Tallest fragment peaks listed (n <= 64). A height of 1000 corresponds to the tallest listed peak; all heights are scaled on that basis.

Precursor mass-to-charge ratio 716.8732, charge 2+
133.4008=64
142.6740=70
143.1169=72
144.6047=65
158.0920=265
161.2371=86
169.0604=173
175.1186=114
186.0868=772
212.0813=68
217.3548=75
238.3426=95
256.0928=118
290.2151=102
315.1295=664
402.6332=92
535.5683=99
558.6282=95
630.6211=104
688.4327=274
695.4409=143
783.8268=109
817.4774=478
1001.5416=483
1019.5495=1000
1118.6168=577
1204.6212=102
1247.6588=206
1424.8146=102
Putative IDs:
1. NAEVW[+15.9949]ESLSIIR | 90%
Modifications: oxidation on W5 | Formula: C63H101N17O21 | Theoretical neutral mass: 1431.7358 Da | Precursor error: -2.8 ppm | Explained intensity: 75% | Bond coverage: 6 of 11 | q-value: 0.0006 | Organism: Flavobacterium johnsoniae | Order not fixed by the main ion series: N1-A2, S7-I11
Labelled peaks: 175.1186 y1+ | 688.4327 y6+ | 817.4774 y7+ | 1019.5495 y8+ | 1118.6168 y9+ | 1247.6588 y10+ | 186.0868 b2+ | 315.1295 b3+ | 1001.5416 y8-H2O+ | 169.0604 b2-NH3+ | 158.0920 a2+

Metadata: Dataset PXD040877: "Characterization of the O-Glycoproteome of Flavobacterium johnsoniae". Organism: Flavobacterium johnsoniae UW101. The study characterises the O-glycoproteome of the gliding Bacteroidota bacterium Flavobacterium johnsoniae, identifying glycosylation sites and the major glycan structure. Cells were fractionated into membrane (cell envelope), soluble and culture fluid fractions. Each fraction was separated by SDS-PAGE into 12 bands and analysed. Protease: trypsin. Spectrometer: Orbitrap Fusion Lumos.